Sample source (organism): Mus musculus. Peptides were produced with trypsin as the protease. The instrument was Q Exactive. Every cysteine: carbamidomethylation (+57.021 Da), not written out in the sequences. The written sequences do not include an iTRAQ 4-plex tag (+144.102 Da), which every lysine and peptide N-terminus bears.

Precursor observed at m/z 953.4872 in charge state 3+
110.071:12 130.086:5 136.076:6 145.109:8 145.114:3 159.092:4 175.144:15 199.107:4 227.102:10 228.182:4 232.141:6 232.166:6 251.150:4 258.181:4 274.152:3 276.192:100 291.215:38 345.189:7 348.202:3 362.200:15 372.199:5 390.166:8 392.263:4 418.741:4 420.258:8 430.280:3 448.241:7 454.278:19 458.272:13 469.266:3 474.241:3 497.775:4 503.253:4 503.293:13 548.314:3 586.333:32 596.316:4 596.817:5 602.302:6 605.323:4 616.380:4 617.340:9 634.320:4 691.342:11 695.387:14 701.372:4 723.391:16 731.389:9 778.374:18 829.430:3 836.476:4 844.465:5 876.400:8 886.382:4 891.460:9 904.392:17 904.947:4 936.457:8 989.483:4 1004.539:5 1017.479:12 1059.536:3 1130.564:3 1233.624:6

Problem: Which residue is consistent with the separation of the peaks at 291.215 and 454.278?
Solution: The distance between the peaks is 163.063, which fits the residue mass of tyrosine (Y), 163.063.

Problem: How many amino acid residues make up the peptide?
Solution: 22 residues in total.

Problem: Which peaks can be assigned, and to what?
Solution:
  291.215 y1
  454.278 y2
  617.340 y3
  731.389 y4
  844.465 y5
  1233.624 y8
  274.152 b1
  345.189 b2
  458.272 b3
  586.333 b4
  723.391 b5
  362.200 b5^2
  836.476 b6
  418.741 b6^2
  469.266 b7^2
  497.775 b8^2
  605.323 b10^2
  1059.536 y17-H2O^2
  596.316 b10-H2O^2
  430.280 a3
  390.166 internal PEY
  503.253 internal PEYI
  110.071 Imm-H
  136.076 Imm-Y
  145.109 tag ion
  596.817 b10-H2O^2+i

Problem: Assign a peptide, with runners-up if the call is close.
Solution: EAIQHITGQSLSDTPEYINYYK
How sure: 99%

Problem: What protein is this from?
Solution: Regulator of G-protein signaling 22 (Rgs22, G3UYX5), residues 320 to 341.

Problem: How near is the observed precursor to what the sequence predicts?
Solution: Theoretical m/z 953.4865; mass error +0.7 ppm.

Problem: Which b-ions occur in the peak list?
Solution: b1, b2, b3, b4, b5, b6, b7, b8 and b10.

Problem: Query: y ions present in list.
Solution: y1, y2, y3, y4, y5 and y8.